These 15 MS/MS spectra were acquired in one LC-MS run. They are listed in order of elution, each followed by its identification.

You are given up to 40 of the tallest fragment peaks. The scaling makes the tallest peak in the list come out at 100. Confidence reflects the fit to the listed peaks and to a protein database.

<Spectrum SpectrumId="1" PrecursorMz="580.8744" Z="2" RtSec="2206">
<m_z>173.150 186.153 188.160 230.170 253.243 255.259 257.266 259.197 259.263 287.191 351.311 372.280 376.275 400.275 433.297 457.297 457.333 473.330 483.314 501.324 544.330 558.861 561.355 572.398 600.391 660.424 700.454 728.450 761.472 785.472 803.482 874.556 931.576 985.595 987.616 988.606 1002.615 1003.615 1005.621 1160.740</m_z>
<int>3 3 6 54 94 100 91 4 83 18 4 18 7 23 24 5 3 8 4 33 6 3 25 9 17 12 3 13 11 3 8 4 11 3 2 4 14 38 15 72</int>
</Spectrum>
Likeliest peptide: (+229.16)-GLTVQGK(+229.16)
Certainty: 0.99
Explained peaks:
- 376.275: y1 +K(+229.16)
- 433.297: y2 +G
- 561.355: y3 +Q
- 660.424: y4 +V
- 761.472: y5 +T
- 874.556: y6 +L
- 287.191: b1 +(+229.16)-G
- 400.275: b2 +L
- 501.324: b3 +T
- 600.391: b4 +V
- 728.450: b5 +Q
- 785.472: b6 +G
- 544.330: y3-NH3
- 483.314: b3-H2O
- 259.197: a1
- 372.280: a2
- 473.330: a3
- 572.398: a4
- 700.454: a5
- 1160.740: precursor
- 230.170: cleaved tag

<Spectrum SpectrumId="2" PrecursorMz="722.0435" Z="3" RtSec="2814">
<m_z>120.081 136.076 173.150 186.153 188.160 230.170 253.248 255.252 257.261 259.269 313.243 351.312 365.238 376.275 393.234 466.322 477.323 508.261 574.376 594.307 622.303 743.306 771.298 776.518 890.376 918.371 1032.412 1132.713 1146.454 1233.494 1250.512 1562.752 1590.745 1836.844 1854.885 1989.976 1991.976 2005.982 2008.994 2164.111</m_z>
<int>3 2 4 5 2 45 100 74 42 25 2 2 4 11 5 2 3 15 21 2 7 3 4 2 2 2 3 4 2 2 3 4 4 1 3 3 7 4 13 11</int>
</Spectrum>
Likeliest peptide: [+229.1629]-YDNC[+45.9877]FNGGSK[+229.1629]PTK[+229.1629]
Certainty: 0.90
Explained peaks:
- 376.275: y1 +K[+229.1629]
- 477.323: y2 +T
- 574.376: y3 +P
- 466.322: y4 2+ +K[+229.1629]
- 1132.713: y7 +GGS
- 393.234: b1 +[+229.1629]-Y
- 508.261: b2 +D
- 622.303: b3 +N
- 771.298: b4 +C[+45.9877]
- 918.371: b5 +F
- 1032.412: b6 +N
- 1146.454: b8 +GG
- 1233.494: b9 +S
- 1590.745: b10 +K[+229.1629]
- 365.238: a1
- 594.307: a3
- 743.306: a4
- 890.376: a5
- 1562.752: a10
- 2164.111: precursor
- 120.081: imm F
- 136.076: imm Y
- 230.170: cleaved tag

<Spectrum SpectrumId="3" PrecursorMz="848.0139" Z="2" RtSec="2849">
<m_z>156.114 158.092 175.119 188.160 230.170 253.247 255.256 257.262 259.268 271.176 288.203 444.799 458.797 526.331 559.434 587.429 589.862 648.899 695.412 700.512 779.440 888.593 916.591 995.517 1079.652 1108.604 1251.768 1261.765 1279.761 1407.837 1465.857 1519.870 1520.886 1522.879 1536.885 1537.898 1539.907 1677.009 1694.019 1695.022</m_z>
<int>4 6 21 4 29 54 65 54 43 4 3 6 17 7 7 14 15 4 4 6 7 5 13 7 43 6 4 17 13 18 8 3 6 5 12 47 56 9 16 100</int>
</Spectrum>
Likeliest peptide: (+229.16)-K(+229.16)ISEYVTQLR
Certainty: 0.99
Explained peaks:
- 175.119: y1 +R
- 288.203: y2 +L
- 779.440: y6
- 995.517: y8 +SE
- 1108.604: y9 +I
- 587.429: b1 +(+229.16)-K(+229.16)
- 700.512: b2 +I
- 916.591: b4 +SE
- 1079.652: b5 +Y
- 589.862: b6 2+ +V
- 1279.761: b7 +T
- 1407.837: b8 +Q
- 158.092: y1-NH3
- 271.176: y2-NH3
- 1261.765: b7-H2O
- 695.412: b8-H2O 2+
- 559.434: a1
- 888.593: a4
- 1251.768: a7
- 1695.022: precursor
- 230.170: cleaved tag

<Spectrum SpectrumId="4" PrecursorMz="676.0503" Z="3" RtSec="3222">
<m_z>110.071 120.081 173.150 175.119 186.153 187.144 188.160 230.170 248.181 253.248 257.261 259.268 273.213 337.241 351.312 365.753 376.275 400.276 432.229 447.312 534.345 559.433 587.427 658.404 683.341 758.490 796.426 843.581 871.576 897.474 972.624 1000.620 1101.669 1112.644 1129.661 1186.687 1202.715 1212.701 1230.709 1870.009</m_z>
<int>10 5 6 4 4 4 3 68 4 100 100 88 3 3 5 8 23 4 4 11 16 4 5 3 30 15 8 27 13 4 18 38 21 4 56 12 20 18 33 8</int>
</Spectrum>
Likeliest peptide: [+229.1629]-K[+229.1629]NGLEETIC[+45.9877]SAK[+229.1629]
Certainty: 0.90
Explained peaks:
- 376.275: y1 +K[+229.1629]
- 447.312: y2 +A
- 534.345: y3 +S
- 683.341: y4 +C[+45.9877]
- 796.426: y5 +I
- 897.474: y6 +T
- 587.427: b1 +[+229.1629]-K[+229.1629]
- 758.490: b3 +NG
- 871.576: b4 +L
- 1000.620: b5 +E
- 1129.661: b6 +E
- 1230.709: b7 +T
- 1112.644: b6-NH3
- 1212.701: b7-H2O
- 559.433: a1
- 843.581: a4
- 972.624: a5
- 1101.669: a6
- 1202.715: a7
- 230.170: cleaved tag

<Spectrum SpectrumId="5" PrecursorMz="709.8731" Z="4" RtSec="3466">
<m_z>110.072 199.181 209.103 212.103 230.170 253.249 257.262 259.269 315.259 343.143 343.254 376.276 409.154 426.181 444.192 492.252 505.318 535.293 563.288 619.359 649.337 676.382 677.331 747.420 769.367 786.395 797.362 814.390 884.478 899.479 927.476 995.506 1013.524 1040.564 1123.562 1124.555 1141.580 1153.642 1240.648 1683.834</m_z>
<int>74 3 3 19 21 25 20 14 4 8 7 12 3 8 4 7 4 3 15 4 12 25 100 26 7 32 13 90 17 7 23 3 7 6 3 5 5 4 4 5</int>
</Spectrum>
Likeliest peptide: [+229.1629]-IC[+45.9877]ANHLILPNMTVQEHAGNEK[+229.1629]
Certainty: 0.90
Explained peaks:
- 376.276: y1 +K[+229.1629]
- 505.318: y2 +E
- 619.359: y3 +N
- 676.382: y4 +G
- 747.420: y5 +A
- 884.478: y6 +H
- 1013.524: y7 +E
- 1141.580: y8 +Q
- 1240.648: y9 +V
- 1683.834: y13
- 343.254: b1 +[+229.1629]-I
- 492.252: b2 +C[+45.9877]
- 563.288: b3 +A
- 677.331: b4 +N
- 814.390: b5 +H
- 927.476: b6 +L
- 1040.564: b7 +I
- 1153.642: b8 +L
- 995.506: y7-H2O
- 1123.562: y8-H2O
- 1124.555: y8-NH3
- 797.362: b5-NH3
- 315.259: a1
- 535.293: a3
- 649.337: a4
- 786.395: a5
- 899.479: a6
- 209.103: internal HA
- 212.103: internal PN
- 343.143: internal PNM
- 444.192: internal PNMT
- 110.072: imm H
- 230.170: cleaved tag

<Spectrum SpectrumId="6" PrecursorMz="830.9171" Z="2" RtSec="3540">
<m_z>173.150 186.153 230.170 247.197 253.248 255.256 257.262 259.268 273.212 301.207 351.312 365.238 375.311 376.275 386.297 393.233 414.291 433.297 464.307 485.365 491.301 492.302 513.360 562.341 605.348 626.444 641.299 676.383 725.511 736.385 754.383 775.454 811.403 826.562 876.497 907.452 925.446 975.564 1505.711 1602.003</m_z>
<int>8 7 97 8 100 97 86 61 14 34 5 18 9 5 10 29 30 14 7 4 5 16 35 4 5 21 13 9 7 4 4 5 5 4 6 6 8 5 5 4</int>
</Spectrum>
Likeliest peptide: [+229.1629]-YVC[+45.9877]LGNMNK[+229.1629]D
Certainty: 0.90
Explained peaks:
- 491.301: y2 +K[+229.1629]D
- 605.348: y3 +N
- 736.385: y4 +M
- 907.452: y6 +GN
- 393.233: b1 +[+229.1629]-Y
- 492.302: b2 +V
- 641.299: b3 +C[+45.9877]
- 754.383: b4 +L
- 811.403: b5 +G
- 925.446: b6 +N
- 365.238: a1
- 464.307: a2
- 230.170: cleaved tag

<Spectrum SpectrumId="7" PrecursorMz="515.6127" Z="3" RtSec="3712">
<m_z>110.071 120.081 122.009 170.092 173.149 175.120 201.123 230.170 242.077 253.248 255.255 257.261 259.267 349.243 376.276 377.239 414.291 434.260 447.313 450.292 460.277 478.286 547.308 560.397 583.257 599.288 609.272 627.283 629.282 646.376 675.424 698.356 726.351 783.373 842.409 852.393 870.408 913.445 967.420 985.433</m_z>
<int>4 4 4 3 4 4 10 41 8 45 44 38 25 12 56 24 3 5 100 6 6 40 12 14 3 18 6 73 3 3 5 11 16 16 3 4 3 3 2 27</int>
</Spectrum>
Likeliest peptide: [+229.1629]-FTC[+45.9877]VGSDLAK[+229.1629]
Certainty: 0.90
Explained peaks:
- 376.276: y1 +K[+229.1629]
- 447.313: y2 +A
- 560.397: y3 +L
- 675.424: y4 +D
- 377.239: b1 +[+229.1629]-F
- 478.286: b2 +T
- 627.283: b3 +C[+45.9877]
- 726.351: b4 +V
- 783.373: b5 +G
- 870.408: b6 +S
- 985.433: b7 +D
- 460.277: b2-H2O
- 609.272: b3-H2O
- 852.393: b6-H2O
- 967.420: b7-H2O
- 349.243: a1
- 450.292: a2
- 599.288: a3
- 698.356: a4
- 842.409: a6
- 120.081: imm F
- 230.170: cleaved tag

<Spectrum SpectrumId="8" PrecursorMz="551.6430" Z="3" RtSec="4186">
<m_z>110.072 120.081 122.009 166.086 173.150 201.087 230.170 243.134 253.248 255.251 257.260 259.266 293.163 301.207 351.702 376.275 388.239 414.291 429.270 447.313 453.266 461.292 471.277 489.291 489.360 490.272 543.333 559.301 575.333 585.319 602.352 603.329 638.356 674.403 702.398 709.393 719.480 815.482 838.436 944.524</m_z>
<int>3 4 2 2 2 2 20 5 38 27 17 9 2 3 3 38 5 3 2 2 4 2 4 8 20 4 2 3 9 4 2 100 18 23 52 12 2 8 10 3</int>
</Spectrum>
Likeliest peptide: [+229.1629]-GTTNVLEAC[+45.9877]LK[+229.1629]
Certainty: 0.90
Explained peaks:
- 376.275: y1 +K[+229.1629]
- 489.360: y2 +L
- 638.356: y3 +C[+45.9877]
- 709.393: y4 +A
- 838.436: y5 +E
- 388.239: b2 +[+229.1629]-GT
- 489.291: b3 +T
- 603.329: b4 +N
- 702.398: b5 +V
- 815.482: b6 +L
- 944.524: b7 +E
- 471.277: b3-H2O
- 585.319: b4-H2O
- 461.292: a3
- 575.333: a4
- 674.403: a5
- 201.087: internal EA
- 243.134: internal LE
- 230.170: cleaved tag

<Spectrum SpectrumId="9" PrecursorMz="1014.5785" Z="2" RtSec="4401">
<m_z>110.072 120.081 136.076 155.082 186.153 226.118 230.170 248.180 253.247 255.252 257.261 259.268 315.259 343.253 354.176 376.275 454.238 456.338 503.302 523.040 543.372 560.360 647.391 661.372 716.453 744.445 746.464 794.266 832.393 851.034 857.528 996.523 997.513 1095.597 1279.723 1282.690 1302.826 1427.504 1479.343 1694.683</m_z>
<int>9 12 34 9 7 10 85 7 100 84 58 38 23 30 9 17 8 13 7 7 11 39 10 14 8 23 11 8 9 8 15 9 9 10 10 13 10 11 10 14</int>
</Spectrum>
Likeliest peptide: (+229.16)-ILSSNLYFDVSPSK(+229.16)
Certainty: 0.99
Explained peaks:
- 376.275: y1 +K(+229.16)
- 560.360: y3 +PS
- 647.391: y4 +S
- 746.464: y5 +V
- 343.253: b1 +(+229.16)-I
- 456.338: b2 +L
- 543.372: b3 +S
- 744.445: b5 +SN
- 857.528: b6 +L
- 1282.690: b9 +YFD
- 315.259: a1
- 716.453: a5
- 120.081: imm F
- 136.076: imm Y
- 230.170: cleaved tag

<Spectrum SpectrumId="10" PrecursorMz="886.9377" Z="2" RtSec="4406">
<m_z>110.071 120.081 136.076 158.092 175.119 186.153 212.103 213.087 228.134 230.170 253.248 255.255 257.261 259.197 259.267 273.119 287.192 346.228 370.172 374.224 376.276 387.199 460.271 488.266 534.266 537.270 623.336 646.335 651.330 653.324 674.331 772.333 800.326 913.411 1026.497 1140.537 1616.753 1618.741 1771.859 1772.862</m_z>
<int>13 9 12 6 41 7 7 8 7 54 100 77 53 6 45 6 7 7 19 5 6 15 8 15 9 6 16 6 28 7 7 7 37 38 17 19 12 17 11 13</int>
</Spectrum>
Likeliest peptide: [+229.1629]-GSNYC[+45.9877]LINVFPDR
Certainty: 0.90
Explained peaks:
- 175.119: y1 +R
- 387.199: y3 +PD
- 534.266: y4 +F
- 287.192: b1 +[+229.1629]-G
- 374.224: b2 +S
- 488.266: b3 +N
- 651.330: b4 +Y
- 800.326: b5 +C[+45.9877]
- 913.411: b6 +L
- 1026.497: b7 +I
- 1140.537: b8 +N
- 158.092: y1-NH3
- 273.119: y2-NH3
- 370.172: y3-NH3
- 259.197: a1
- 346.228: a2
- 460.271: a3
- 623.336: a4
- 772.333: a5
- 1772.862: precursor
- 120.081: imm F
- 136.076: imm Y
- 230.170: cleaved tag

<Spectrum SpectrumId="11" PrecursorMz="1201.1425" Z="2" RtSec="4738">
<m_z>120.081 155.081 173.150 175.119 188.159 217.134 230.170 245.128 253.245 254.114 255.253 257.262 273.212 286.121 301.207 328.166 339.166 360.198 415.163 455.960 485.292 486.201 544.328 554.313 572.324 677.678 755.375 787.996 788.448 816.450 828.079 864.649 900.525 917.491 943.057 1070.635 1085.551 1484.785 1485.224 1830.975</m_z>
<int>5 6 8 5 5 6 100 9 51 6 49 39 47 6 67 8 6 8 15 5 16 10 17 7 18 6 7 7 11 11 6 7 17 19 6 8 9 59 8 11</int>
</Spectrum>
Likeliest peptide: (+229.16)-APSSPFTPGMEAVGIVTAVGAGR
Certainty: 0.90
Explained peaks:
- 175.119: y1 +R
- 360.198: y4 +GAG
- 900.525: y10
- 1070.635: y12 +AV
- 1484.785: y16
- 301.207: b1 +(+229.16)-A
- 485.292: b3 +PS
- 572.324: b4 +S
- 816.450: b6 +PF
- 917.491: b7 +T
- 554.313: b4-H2O
- 273.212: a1
- 544.328: a4
- 788.448: a6
- 155.081: internal PG
- 217.134: internal PF-CO
- 245.128: internal PF
- 286.121: internal PGM
- 415.163: internal PGME
- 486.201: internal PGMEA
- 120.081: imm F
- 230.170: cleaved tag

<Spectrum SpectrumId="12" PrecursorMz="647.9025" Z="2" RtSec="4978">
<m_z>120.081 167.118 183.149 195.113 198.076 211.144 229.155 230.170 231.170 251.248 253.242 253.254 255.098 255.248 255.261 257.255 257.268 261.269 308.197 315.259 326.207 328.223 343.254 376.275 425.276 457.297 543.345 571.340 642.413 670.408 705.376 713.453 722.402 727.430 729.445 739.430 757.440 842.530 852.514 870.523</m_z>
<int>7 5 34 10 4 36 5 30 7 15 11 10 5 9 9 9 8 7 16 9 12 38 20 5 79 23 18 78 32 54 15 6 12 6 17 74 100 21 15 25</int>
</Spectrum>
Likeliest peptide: (+229.16)-LNNVSLPPLV
Certainty: 0.99
Explained peaks:
- 231.170: y2 +LV
- 328.223: y3 +P
- 425.276: y4 +P
- 343.254: b1 +(+229.16)-L
- 457.297: b2 +N
- 571.340: b3 +N
- 670.408: b4 +V
- 757.440: b5 +S
- 870.523: b6 +L
- 739.430: b5-H2O
- 852.514: b6-H2O
- 315.259: a1
- 543.345: a3
- 642.413: a4
- 729.445: a5
- 842.530: a6
- 167.118: internal PP-CO
- 183.149: internal LP-CO
- 195.113: internal PP
- 211.144: internal LP
- 308.197: internal LPP
- 230.170: cleaved tag

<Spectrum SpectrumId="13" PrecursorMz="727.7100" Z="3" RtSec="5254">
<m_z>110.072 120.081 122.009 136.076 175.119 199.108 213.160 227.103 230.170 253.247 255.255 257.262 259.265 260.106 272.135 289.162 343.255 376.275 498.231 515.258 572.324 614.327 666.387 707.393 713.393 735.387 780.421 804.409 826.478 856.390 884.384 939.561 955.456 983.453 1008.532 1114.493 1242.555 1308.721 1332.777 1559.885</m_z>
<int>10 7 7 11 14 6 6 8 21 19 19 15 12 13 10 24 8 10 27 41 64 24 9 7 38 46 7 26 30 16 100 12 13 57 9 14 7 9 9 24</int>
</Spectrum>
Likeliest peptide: [+229.1629]-INDYC[+45.9877]VMQLIVVPENR
Certainty: 0.90
Explained peaks:
- 175.119: y1 +R
- 289.162: y2 +N
- 515.258: y4 +PE
- 614.327: y5 +V
- 713.393: y6 +V
- 826.478: y7 +I
- 939.561: y8 +L
- 343.255: b1 +[+229.1629]-I
- 572.324: b3 +ND
- 735.387: b4 +Y
- 884.384: b5 +C[+45.9877]
- 983.453: b6 +V
- 1114.493: b7 +M
- 1242.555: b8 +Q
- 272.135: y2-NH3
- 498.231: y4-NH3
- 707.393: a4
- 856.390: a5
- 955.456: a6
- 199.108: internal PE-CO
- 213.160: internal IV
- 227.103: internal PE
- 260.106: internal MQ
- 136.076: imm Y
- 230.170: cleaved tag

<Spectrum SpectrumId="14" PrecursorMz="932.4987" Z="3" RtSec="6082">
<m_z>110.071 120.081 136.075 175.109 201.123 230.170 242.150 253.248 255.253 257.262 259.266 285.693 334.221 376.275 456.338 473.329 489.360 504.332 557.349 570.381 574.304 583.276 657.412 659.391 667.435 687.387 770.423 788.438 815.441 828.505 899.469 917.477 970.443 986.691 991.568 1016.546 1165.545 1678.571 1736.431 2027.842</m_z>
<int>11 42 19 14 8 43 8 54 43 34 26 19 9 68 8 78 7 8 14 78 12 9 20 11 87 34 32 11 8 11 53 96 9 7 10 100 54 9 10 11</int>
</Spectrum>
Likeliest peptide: [+229.1629]-TGEGITEVC[+45.9877]LSGFIAFDIPPPK[+229.1629]
Certainty: 0.90
Explained peaks:
- 376.275: y1 +K[+229.1629]
- 473.329: y2 +P
- 570.381: y3 +P
- 285.693: y3 2+
- 667.435: y4 +P
- 334.221: y4 2+
- 574.304: b4
- 687.387: b5 +I
- 788.438: b6 +T
- 917.477: b7 +E
- 1016.546: b8 +V
- 1165.545: b9 +C[+45.9877]
- 770.423: b6-H2O
- 899.469: b7-H2O
- 659.391: a5
- 201.123: internal LS
- 120.081: imm F
- 230.170: cleaved tag

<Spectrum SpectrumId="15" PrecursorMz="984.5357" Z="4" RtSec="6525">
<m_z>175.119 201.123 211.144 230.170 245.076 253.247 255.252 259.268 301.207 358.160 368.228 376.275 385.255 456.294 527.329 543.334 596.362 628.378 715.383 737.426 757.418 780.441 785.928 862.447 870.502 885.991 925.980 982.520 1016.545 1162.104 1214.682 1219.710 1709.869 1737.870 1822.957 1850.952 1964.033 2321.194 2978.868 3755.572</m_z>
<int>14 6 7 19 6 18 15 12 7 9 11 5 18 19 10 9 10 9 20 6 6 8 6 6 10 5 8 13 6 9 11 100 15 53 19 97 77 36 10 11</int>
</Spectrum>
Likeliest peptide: [+229.1629]-AIEGDFK[+229.1629]PGQSC[+45.9877]LIIEDLVTSGTSVLETAAPLR
Certainty: 0.90
Explained peaks:
- 175.119: y1 +R
- 385.255: y3 +PL
- 456.294: y4 +A
- 527.329: y5 +A
- 628.378: y6 +T
- 757.418: y7 +E
- 870.502: y8 +L
- 1214.682: y12
- 301.207: b1 +[+229.1629]-A
- 543.334: b3 +IE
- 715.383: b5 +GD
- 862.447: b6 +F
- 1219.710: b7 +K[+229.1629]
- 1737.870: b12
- 1850.952: b13 +L
- 925.980: b13 2+
- 1964.033: b14 +I
- 982.520: b14 2+
- 2321.194: b17 +IED
- 368.228: y3-NH3
- 785.928: b11-H2O 2+
- 1709.869: a12
- 1822.957: a13
- 201.123: internal VT
- 211.144: internal PL
- 245.076: internal ED
- 358.160: internal IED
- 230.170: cleaved tag

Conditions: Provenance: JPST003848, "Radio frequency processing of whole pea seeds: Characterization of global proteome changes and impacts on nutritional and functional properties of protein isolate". Sample origin: Lathyrus oleraceus subsp. oleraceus. Conditions of this sample: material: seed protein isolate. The digest was prepared with trypsin. The instrument was Q Exactive.